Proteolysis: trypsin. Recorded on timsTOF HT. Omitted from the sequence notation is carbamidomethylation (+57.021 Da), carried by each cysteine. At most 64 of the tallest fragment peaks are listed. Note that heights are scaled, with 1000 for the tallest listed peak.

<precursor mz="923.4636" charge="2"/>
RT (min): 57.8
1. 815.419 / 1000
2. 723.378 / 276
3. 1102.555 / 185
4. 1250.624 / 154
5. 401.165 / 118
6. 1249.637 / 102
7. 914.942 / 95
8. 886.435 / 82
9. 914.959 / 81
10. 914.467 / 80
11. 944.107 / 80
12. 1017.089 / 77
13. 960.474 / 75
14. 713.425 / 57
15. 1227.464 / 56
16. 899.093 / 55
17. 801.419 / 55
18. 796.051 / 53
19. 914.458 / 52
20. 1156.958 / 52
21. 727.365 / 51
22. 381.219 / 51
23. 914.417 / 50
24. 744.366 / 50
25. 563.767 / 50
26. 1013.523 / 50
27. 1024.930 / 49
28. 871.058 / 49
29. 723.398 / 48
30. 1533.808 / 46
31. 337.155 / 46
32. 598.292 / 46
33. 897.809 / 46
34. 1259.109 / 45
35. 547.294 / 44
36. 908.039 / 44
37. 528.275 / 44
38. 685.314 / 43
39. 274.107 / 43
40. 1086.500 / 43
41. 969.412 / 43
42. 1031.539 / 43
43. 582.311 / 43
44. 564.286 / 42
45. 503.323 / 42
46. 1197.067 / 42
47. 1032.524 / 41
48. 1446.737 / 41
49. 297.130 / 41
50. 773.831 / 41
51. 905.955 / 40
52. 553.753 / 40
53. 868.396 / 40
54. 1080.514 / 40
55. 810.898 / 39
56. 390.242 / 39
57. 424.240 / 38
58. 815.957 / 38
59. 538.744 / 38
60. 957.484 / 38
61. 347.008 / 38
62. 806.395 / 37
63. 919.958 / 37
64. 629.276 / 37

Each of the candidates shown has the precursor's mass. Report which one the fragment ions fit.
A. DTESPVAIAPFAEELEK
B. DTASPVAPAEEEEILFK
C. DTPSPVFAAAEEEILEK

Chosen: C (DTPSPVFAAAEEEILEK). Matching the b and y ions to the spectrum gives 2 for A, 1 for B and 11 for C.

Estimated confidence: very strong, 99%
Assigned peaks:
401.165 b4
723.378 y13^2+
744.366 b7
815.419 y15^2+
886.435 b9
914.458 p-18^2+
914.942 p-17^2+
914.959 p-18^2+ 13C
957.484 b10
960.474 y8
1013.523 y9-18
1031.539 y9
1086.500 b11
1102.555 y10
1249.637 y11